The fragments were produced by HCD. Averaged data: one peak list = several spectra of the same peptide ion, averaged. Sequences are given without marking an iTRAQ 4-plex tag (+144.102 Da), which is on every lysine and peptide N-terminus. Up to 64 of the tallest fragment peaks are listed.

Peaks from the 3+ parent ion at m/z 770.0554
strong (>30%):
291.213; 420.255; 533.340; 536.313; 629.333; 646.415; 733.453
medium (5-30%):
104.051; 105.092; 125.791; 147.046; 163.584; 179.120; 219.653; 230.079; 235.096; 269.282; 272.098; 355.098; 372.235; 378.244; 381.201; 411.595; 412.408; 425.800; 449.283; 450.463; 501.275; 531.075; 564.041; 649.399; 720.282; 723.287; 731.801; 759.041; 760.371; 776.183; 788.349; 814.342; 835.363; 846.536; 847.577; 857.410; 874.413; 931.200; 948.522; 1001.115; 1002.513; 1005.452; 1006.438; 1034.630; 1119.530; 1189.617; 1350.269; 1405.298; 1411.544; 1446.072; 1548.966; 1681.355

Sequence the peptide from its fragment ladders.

The 3+ precursor at m/z 770.0554 corresponds to a neutral mass of 2307.144 Da.

Here is the y series, read from the C-terminus and starting from water plus a proton (19.018):
y1 291.213: +272.195 = K(+144.10)
y2 420.255: +129.042 = E
y3 533.340: +113.085 = L/I
y4 646.415: +113.075 = L/I
y5 733.453: +87.038 = S
y6 846.536: +113.083 = L/I
Mass difference, last y ion to MH+: 1461.62 = unidentified residues

b ions in order from the N-terminus, measured from a proton (1.007):
b2 372.235: +371.228 = possibly A + R, or L/I + N, or Q + V, after taking off the terminal +144.10 (order not shown)
b3 501.275: +129.040 = E
b4 629.333: +128.058 = Q
b5 760.371: +131.038 = M
b6 874.413: +114.042 = N
b7 1005.452: +131.039 = M

The complement of y 846.536 lies 457.17 from b 1005.452: unidentified residues

From these steps alone: [371.228 Da]EQMNM[457.17 Da]LSLLEK. L = Leu or Ile.

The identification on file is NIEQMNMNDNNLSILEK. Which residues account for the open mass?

The gap of 371.228 is [+144.1021]-NI, calculated 371.229.
The gap of 457.17 is NDNN, calculated 457.156.
Whole peptide: calculated 2307.144 Da, measured 2307.144.

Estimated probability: 99%
Fragment assignments: 104.051: imm M | 230.079: internal-ND | 291.213: y1 | 372.235: b2 | 420.255: y2 | 501.275: b3 | 533.340: y3 | 629.333: b4 | 646.415: y4 | 733.453: y5 | 760.371: b5 | 846.536: y6 | 874.413: b6 | 1005.452: b7